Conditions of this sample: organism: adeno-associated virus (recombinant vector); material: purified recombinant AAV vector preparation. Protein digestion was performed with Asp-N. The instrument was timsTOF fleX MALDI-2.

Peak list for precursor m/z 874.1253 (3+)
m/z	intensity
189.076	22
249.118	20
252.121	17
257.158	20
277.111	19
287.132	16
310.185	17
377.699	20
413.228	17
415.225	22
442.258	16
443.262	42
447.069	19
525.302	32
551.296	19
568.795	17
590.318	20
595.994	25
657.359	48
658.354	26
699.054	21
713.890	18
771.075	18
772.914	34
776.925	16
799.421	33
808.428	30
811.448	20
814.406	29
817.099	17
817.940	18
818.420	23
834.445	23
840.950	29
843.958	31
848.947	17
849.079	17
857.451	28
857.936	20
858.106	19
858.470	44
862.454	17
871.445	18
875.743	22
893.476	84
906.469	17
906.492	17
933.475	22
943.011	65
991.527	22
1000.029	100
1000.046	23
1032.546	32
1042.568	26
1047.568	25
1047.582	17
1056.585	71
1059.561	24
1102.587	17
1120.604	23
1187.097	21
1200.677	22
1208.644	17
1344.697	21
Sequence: EIKATNPVATERFGTVAVNLQSSST
Confidence in the match: 0.90
Next best: nothing close
Mods: none | Formula: C112H186N32O40 | Precursor mass error: +1.4 ppm | Matched intensity: 37% | Bond coverage: 9 of 24 | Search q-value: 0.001 | Observed mass: 2619.354 Da
Peak labels:
* 906.469 = y9
* 442.258 = b4
* 657.359 = b6
* 808.428 = b15^2+
* 893.476 = b17^2+
* 943.011 = b18^2+
* 1000.029 = b19^2+
* 1056.585 = b20^2+
* 1120.604 = b21^2+
* 525.302 = b5-H2O
* 906.492 = b9-H2O
* 568.795 = b11-H2O^2+
* 799.421 = b15-H2O^2+
* 848.947 = b16-H2O^2+
* 991.527 = b19-NH3^2+
* 1047.568 = b20-H2O^2+